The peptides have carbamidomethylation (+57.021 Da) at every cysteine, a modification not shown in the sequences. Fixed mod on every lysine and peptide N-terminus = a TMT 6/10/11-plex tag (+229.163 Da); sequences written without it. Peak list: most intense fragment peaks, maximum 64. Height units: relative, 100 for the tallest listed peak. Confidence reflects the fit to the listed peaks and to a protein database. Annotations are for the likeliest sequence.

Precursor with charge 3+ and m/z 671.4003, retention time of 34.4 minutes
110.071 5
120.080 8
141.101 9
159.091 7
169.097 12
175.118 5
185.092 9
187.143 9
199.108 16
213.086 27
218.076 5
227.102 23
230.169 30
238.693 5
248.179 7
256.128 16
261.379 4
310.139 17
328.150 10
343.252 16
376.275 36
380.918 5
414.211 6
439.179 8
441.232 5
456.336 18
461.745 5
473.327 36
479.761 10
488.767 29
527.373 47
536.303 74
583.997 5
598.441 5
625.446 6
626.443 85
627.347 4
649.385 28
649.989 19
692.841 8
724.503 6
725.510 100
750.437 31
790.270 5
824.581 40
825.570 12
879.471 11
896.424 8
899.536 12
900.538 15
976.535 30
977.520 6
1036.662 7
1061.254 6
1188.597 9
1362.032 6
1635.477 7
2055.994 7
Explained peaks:
* 376.275 = y1 +K
* 536.303 = y2 +C
* 649.385 = y3 +L
* 750.437 = y4 +T
* 879.471 = y5 +E
* 976.535 = y6 +P
* 488.767 = y6²⁺
* 1188.597 = y8 +PD
* 343.252 = b1 +L
* 456.336 = b2 +L
* 527.373 = b3 +A
* 626.443 = b4 +V
* 725.510 = b5 +V
* 824.581 = b6 +V
* 1036.662 = b8 +PD
* 479.761 = y6-H2O²⁺
* 185.092 = int. PD-CO
* 199.108 = int. PE-CO
* 213.086 = int. PD
* 227.102 = int. PE
* 310.139 = int. PDP
* 328.150 = int. PET
* 439.179 = int. PDPE
* 441.232 = int. PETL
* 230.169 = cleaved tag
Best candidate: LLAVVVPDPETLCK, very strong, 99%
Mods: only the fixed ones; Precursor mass error: -0.1 ppm; Matched intensity: 72%; Bond coverage: 12 of 13; Precursor neutral mass: 2011.179 Da; Specificity: one end was not made by the enzyme; Stretches of unproven order: P7-D8

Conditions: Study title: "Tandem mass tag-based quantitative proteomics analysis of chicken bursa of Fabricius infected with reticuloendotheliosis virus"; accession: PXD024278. Taxon: Gallus gallus. Recorded for this sample: strain: specific-pathogen-free chicken; material: bursa of Fabricius; fraction: 8. The digestion used trypsin. The measurements used Q Exactive Plus as the mass spectrometer and HCD for fragmentation.